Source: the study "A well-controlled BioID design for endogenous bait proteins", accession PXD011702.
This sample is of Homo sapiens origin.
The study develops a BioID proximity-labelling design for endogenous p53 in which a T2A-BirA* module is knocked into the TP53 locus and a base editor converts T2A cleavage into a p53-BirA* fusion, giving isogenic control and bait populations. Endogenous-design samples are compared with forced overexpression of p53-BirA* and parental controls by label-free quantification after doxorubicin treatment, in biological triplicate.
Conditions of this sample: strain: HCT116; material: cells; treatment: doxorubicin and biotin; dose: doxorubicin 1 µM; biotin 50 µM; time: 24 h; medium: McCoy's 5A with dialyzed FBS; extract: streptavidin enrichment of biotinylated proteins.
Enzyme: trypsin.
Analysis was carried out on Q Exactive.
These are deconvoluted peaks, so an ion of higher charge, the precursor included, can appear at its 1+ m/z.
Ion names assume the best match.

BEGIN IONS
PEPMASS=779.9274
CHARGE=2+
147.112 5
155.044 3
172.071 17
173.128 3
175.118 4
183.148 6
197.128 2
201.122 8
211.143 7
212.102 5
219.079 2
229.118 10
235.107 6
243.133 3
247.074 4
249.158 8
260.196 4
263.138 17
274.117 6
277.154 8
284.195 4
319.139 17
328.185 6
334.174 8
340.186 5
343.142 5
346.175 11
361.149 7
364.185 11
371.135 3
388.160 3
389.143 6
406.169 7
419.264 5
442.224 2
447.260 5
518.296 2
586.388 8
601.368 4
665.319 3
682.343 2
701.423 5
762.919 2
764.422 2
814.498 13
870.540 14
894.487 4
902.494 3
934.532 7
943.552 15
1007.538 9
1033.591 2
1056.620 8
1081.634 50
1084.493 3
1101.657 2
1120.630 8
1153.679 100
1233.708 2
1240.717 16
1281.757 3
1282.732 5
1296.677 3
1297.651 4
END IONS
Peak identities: 147.112 y1 | 260.196 y2 | 586.388 y5 | 701.423 y6 | 814.498 y7 | 943.552 y8 | 1056.620 y9 | 1153.679 y10 | 1240.717 y11 | 172.071 b2 | 319.139 b3 | 406.169 b4 | 155.044 b2-NH3 | 388.160 b4-H2O | 389.143 b4-NH3 | 183.148 int PL-CO | 201.122 int LD-CO | 211.143 int PL | 229.118 int LD | 235.107 int FS | 243.133 int LE | 340.186 int PLE | 442.224 int LDNV
Rank 1: GNFSPLELDNVLLK, 0.99
Modifications: none; Chemical formula: C71H115N17O22; Precursor mass error: -0.0 ppm; Bond coverage: 10 of 13; Protein: Rho GTPase-activating protein 29 (ARHGAP29, Q52LW3)